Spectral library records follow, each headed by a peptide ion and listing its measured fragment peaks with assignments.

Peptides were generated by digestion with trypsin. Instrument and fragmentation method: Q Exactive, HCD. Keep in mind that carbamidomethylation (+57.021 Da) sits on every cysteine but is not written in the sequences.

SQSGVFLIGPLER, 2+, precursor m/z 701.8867
96.771,3
104.950,6
105.066,26
131.964,4
175.118,8 = y1
181.060,12
198.087,4 = b2-18
199.071,9 = b2-17
216.097,55 = b2
230.076,8
244.128,11 = internal-SGV
268.091,3
270.144,4
303.128,10 = b3
304.161,4 = y2
325.113,5
342.139,12 = b4-18
348.187,3
360.150,9 = b4
391.197,4 = internal-SGVF
413.212,5
414.194,4
424.180,4
431.223,12 = a5
441.207,12 = b5-18
442.192,5 = b5-17
459.215,10 = b5
504.279,7
514.296,19 = y4
554.294,3 = y5-17
571.317,100 = y5
588.274,7 = b6-18
606.284,4 = b6
684.402,54 = y6
719.365,6 = b7
797.484,39 = y7
944.551,100 = y8
1043.621,10 = y9
1100.641,25 = y10
1187.672,62 = y11
Certainty: 0.99

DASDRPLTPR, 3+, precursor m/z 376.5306
84.045,20
84.081,15
86.097,55 = immonium L/I
96.774,16
102.055,11
110.071,11
120.080,41
129.102,20
130.086,11
131.081,12
141.065,11
143.117,15
147.112,27
159.076,61 = a2
173.127,10
175.118,43 = y1
185.164,15
187.070,14 = b2
187.143,11
204.134,13
205.914,62
221.128,14
223.925,11
241.935,15
246.155,39
261.199,16
272.169,10 = y2
357.910,23
370.230,22 = y6^2
393.223,33
427.744,15 = y7^2
429.243,15
471.260,100 = y8^2
485.787,14
494.271,36
502.295,10
537.279,12
539.278,12
565.308,15
652.301,13
Certainty: 0.99

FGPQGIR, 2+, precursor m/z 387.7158
70.066,23 = immonium P
72.081,12
74.061,4
84.045,4 = immonium Q-17
84.081,8
86.097,100 = immonium L/I
96.774,8
101.071,6 = immonium Q
102.055,5
115.086,4
120.081,50 = immonium F
127.086,9 = internal-GP-28
129.102,13
136.075,4
143.117,8
145.096,5
147.112,6
155.081,4 = internal-GP
171.112,10
173.091,5
175.118,19 = y1
177.101,6 = a2
187.144,4
199.180,14
205.097,8 = b2
226.118,5 = internal-PQ
277.157,7 = y5-17^2
285.670,50 = y5^2
300.155,4
314.180,9 = y6^2
345.222,14 = y3
361.217,4
473.281,12 = y4
474.300,8
546.285,10
547.288,11
570.333,16 = y5
603.341,5
627.353,19 = y6
660.365,17
Certainty: 0.98